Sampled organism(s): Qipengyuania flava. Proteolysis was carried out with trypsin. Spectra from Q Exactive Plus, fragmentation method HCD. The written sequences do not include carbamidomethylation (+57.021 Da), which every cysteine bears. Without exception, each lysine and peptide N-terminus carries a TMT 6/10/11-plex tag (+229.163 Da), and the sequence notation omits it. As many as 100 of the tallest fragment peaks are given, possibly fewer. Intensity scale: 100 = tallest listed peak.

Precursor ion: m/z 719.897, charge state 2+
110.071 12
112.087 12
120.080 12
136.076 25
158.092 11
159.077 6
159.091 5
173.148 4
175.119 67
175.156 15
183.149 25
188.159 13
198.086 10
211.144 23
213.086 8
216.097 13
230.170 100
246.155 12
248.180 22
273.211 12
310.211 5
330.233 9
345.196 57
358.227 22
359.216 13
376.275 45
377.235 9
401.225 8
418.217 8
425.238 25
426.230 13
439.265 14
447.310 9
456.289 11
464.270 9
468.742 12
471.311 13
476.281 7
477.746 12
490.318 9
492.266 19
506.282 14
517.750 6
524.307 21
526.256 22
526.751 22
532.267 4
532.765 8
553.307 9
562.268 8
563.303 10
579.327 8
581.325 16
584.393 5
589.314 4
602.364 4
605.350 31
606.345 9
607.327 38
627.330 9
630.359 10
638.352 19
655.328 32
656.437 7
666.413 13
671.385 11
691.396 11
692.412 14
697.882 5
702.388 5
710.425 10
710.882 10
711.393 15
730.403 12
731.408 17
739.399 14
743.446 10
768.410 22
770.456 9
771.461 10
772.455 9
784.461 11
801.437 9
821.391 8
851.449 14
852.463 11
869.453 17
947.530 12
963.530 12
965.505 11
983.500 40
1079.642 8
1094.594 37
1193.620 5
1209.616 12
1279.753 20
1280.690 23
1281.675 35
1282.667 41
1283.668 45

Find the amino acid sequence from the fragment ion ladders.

A precursor at m/z 719.897 with charge 2+ means a neutral mass of 1437.779 Da.

y ions, from the C-terminus, starting at water plus a proton (19.018):
y1 175.119: +156.101 = R
y2 246.155: +71.036 = A
y4 456.289: +210.134 = tentatively L/I + P, order unknown
y6 671.385: +215.096 = tentatively N + T, or Q + S, order unknown
y7 784.461: +113.076 = L/I
y8 947.530: +163.069 = Y
y9 1094.594: +147.064 = F
Last y -> MH+ (whole peptide): 344.19 = D with the terminal +229.16

The b ladder begins at 1.007 (a proton) and is read from the N-terminus:
b1 345.196: +344.189 = D with the terminal +229.16
b2 492.266: +147.070 = F
b3 655.328: +163.062 = Y
b4 768.410: +113.082 = L/I
b5 869.453: +101.043 = T
b6 983.500: +114.047 = N
b8 1193.620: +210.120 = tentatively L/I + P, order unknown
From the final b ion to the full peptide (MH+, water subtracted): 227.16 = tentatively A + R, order unknown

What the steps support is DFYLTN[210.120]AR; they leave the rest open. Mass does not tell L from I, so L stands for either.

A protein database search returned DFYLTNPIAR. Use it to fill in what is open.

The gap of 210.120 is PI, calculated 210.137.
Calculated mass 1437.782 Da; observed 1437.779 Da.

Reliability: very high, 99%
Identified fragments: 175.119 y1 | 246.155 y2 | 456.289 y4 | 671.385 y6 | 784.461 y7 | 947.530 y8 | 1094.594 y9 | 345.196 b1 | 492.266 b2 | 655.328 b3 | 768.410 b4 | 869.453 b5 | 983.500 b6 | 1193.620 b8 | 158.092 y1-NH3 | 439.265 y4-NH3 | 553.307 y5-NH3 | 851.449 b5-H2O | 464.270 a2 | 627.330 a3 | 710.882 prec-H2O^2 | 426.230 int. LTNP | 112.087 imm. R-NH3 | 120.080 imm. F | 136.076 imm. Y | 230.170 intact tag